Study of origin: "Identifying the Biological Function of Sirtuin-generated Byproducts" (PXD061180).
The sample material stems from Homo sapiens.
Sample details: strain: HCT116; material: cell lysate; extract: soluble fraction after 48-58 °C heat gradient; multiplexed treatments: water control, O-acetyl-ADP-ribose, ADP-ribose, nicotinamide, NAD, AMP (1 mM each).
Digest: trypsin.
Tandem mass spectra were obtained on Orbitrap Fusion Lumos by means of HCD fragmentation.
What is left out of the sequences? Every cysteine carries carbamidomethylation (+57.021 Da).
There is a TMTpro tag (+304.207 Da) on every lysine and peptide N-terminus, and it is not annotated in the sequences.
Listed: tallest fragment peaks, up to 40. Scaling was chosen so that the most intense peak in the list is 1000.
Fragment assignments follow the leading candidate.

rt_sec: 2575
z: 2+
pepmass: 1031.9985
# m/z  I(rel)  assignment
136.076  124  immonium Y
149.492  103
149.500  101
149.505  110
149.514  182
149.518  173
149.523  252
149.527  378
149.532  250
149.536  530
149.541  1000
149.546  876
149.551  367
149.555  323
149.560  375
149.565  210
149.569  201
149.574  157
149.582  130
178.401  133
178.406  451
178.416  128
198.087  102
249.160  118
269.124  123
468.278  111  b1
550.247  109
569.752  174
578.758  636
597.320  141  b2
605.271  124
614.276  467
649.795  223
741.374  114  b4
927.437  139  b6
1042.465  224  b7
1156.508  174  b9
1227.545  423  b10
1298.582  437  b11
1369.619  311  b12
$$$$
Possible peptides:
- YEGSGEDGGAAAQSLYIA (0.99)
PTMs: only the fixed ones | Formula: C83[13C]7H136N20[15N]2O33 | Monoisotopic mass: 2061.9816 Da | Precursor mass error: +0.4 ppm | Bonds covered: 9 of 17 | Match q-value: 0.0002 | Species: Homo sapiens | Residues whose order the peaks leave open: G3-S4, G5-E6, Q13-A18